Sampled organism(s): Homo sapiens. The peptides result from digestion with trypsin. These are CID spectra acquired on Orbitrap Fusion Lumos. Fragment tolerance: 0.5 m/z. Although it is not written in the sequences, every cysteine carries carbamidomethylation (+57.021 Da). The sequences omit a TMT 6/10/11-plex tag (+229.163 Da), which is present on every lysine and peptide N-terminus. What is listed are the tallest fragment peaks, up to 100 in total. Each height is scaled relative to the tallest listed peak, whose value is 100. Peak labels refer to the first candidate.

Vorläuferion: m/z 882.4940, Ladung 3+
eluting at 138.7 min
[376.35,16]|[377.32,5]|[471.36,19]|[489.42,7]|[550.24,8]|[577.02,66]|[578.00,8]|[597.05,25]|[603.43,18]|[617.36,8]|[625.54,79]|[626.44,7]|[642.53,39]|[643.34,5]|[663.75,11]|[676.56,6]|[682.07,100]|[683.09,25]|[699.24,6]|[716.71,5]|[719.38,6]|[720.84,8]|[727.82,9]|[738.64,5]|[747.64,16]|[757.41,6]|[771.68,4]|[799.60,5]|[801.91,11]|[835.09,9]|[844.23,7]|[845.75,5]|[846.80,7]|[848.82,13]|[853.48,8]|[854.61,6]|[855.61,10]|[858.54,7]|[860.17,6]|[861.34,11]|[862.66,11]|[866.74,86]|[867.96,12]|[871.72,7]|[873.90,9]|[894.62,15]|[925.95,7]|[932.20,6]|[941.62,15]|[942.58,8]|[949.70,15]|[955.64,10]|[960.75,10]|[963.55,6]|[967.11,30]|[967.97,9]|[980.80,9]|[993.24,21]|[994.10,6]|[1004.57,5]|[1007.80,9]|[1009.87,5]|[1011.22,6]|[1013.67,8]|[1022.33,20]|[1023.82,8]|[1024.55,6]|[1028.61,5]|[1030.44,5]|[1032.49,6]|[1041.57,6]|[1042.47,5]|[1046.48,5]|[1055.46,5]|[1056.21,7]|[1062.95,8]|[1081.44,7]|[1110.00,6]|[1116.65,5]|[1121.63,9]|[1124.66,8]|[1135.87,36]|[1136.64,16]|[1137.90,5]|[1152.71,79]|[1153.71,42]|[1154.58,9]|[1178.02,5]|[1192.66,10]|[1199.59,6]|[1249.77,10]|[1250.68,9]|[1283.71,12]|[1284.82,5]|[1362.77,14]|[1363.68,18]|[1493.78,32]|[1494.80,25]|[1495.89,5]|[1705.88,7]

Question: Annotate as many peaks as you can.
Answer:
y1 376.35
y2 489.42
y3 603.43
y6 941.62
y8 1152.71
y8++ 577.02
y9 1283.71
y9++ 642.53
y11++ 727.82
b5 894.62
b7 1121.63
b8 1192.66
b8++ 597.05
b9 1249.77
b9++ 625.54
b10 1362.77
b10++ 682.07
b11 1493.78
b11++ 747.64
b16++ 1022.33
b18++ 1135.87
y2-H2O or y6++ 471.36
y1 isotope 377.32
y6 isotope 942.58
y8 isotope 1153.71
b9 isotope 1250.68
y9 isotope 1284.82
b11 isotope 1494.80

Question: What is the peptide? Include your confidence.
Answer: LDCIYLNAGIMPNPQLNIK
Estimated probability: 0.90

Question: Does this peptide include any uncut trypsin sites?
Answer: No site was missed.